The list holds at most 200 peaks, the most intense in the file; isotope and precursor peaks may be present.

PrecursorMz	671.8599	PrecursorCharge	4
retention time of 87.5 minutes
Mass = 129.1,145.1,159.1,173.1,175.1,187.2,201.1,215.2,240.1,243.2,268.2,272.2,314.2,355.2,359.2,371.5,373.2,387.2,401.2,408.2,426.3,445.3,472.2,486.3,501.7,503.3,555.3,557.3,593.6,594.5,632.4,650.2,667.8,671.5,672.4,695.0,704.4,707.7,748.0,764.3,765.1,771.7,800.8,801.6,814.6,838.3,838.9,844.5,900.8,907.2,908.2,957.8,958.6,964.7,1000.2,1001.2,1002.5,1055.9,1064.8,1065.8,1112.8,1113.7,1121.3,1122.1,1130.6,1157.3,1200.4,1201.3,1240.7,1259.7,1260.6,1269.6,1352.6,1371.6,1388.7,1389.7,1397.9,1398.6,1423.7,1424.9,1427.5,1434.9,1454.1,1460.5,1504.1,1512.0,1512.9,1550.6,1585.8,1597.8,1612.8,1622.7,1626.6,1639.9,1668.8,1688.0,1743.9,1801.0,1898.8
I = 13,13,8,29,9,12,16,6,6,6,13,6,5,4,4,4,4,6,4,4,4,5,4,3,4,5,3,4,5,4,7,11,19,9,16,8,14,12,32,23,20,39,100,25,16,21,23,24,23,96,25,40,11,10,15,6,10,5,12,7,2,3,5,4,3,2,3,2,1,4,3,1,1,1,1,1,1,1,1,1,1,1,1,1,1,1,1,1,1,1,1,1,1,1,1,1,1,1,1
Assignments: 175.1 (y1), 503.3 (y4), 632.4 (y5), 445.3 (y7²⁺), 1002.5 (y8), 1130.6 (y9), 1259.7 (y10), 695.0 (y11²⁺), 900.8 (y15²⁺), 964.7 (y16²⁺), 1000.2 (y17²⁺), 1064.8 (y18²⁺), 1121.3 (y19²⁺), 748.0 (y19³⁺), 771.7 (y20³⁺), 1200.4 (y21²⁺), 800.8 (y21³⁺), 838.3 (y22³⁺), 173.1 (b2), 373.2 (b4), 187.2 (b4²⁺), 557.3 (b6), 486.3 (y4-NH3), 268.2 (b3-H2O), 355.2 (b4-H2O), 426.3 (b5-H2O), 145.1 (a2), 704.4 (b14-H2O²⁺ or y18-H2O³⁺), 667.8 (parent-H2O⁴⁺), 1260.6 (y10 iso1)
Assignment: ATISALEAKIGQLEEQLEQEAKER
How sure: 99%
Mods: none
Molecular formula: C114H194N32O42
Monoisotopic mass: 2683.4028 Da
Cleavages seen: 16 of 23
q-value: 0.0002
Protein: Myosin-10 (Myh10, Q61879)
Protein positions: 1814-1837
Protein's organism: Mus musculus
Stretches of unproven order: A1-T2, I10-L13, E18-Q19, A21-E23

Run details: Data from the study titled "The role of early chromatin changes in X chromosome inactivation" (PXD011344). The sample was prepared from Mus musculus. Recorded for this sample: strain: TX1072 female embryonic stem cell line or derived clone; material: embryonic stem cell nuclear extract; extract: anti-FLAG immunoprecipitation, on-bead digest. The digest was prepared with trypsin. Which instrument and fragmentation? Orbitrap Fusion and HCD. MS2 resolution: low (0.5 m/z tolerance).